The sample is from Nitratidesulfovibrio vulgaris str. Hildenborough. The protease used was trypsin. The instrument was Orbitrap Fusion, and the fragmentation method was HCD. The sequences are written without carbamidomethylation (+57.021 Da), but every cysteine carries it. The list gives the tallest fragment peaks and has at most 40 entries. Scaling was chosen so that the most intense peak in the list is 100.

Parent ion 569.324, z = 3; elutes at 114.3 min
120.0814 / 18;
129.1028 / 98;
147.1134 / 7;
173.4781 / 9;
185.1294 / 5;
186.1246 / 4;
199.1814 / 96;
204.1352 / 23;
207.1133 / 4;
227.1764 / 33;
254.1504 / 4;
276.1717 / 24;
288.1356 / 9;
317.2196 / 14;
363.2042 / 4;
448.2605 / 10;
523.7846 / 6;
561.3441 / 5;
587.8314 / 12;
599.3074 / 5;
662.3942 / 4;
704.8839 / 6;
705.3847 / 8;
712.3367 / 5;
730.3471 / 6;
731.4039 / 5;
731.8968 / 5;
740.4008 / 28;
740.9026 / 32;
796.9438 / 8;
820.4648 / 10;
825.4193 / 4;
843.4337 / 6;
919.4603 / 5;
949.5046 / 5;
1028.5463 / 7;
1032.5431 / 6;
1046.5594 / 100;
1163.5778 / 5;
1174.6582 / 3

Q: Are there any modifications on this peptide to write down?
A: No, none.

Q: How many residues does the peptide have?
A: A total of 16 residues.

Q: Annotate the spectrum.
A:
- y10, 1046.56
- y1-H2O, 129.10
- a2, 199.18
- b2, 227.18
- y14 2+ isotope, 740.90
- y14 2+, 740.40
- internal FK, 276.17
- y2, 204.14
- immonium F, 120.08
- y3, 317.22
- y11 2+, 587.83
- y4, 448.26
- y8, 820.46
- y15 2+, 796.94
- y13 2+ isotope, 705.38
- y10-H2O, 1028.55
- y1, 147.11
- y13 2+, 704.88
- y10 2+, 523.78
- y9, 949.50
- internal PEGTTL, 599.31
- internal LA, 185.13
- y5, 561.34
- y2-H2O, 186.12
- y6, 662.39
- internal SFK, 363.20
- y11, 1174.66

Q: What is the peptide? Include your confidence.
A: LLASFKPEGTTLMLGK
Reliability: very high

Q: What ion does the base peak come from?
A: It is y10 at m/z 1046.5594: the last 10 residues (PEGTTLMLGK), charge 1+.

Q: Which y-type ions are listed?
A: y1, y2, y3, y4, y5, y6, y8, y9, y10, y11, y13, y14 and y15.

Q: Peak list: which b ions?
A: b2.

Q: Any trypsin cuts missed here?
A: Missed cleavages: none.